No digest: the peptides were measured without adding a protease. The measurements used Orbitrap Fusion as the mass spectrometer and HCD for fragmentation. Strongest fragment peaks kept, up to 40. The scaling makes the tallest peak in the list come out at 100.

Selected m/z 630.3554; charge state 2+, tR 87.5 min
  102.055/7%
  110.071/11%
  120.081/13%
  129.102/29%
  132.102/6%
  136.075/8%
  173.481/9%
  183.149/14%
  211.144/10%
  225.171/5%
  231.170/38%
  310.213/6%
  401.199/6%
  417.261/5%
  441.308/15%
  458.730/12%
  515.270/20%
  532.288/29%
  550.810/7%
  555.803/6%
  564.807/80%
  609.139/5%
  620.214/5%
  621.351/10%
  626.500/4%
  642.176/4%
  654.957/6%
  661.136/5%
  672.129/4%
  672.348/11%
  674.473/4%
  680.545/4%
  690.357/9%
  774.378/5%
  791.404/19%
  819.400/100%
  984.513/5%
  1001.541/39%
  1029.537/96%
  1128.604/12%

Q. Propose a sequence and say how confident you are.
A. RLFDGTEPIVL
ID confidence: high, 99%

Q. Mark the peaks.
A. 132.102 is y(1) +L; 231.170 is y(2) +V; 441.308 is y(4) +PI; 417.261 is b(3) +RLF; 532.288 is b(4) +D; 690.357 is b(6) +GT; 819.400 is b(7) +E; 458.730 is b(8) 2+ +P; 1029.537 is b(9) +I; 515.270 is b(9) 2+; 1128.604 is b(10) +V; 564.807 is b(10) 2+; 672.348 is b(6)-H2O; 401.199 is b(7)-H2O 2+; 555.803 is b(10)-H2O 2+; 791.404 is a(7); 1001.541 is a(9); 621.351 is parent-H2O 2+; 183.149 is internal PI-CO; 211.144 is internal PI; 310.213 is internal PIV; 102.055 is imm. E; 120.081 is imm. F

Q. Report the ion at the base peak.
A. m/z 819.400, ion b(7), the first 7 residues (RLFDGTE), charge 1+.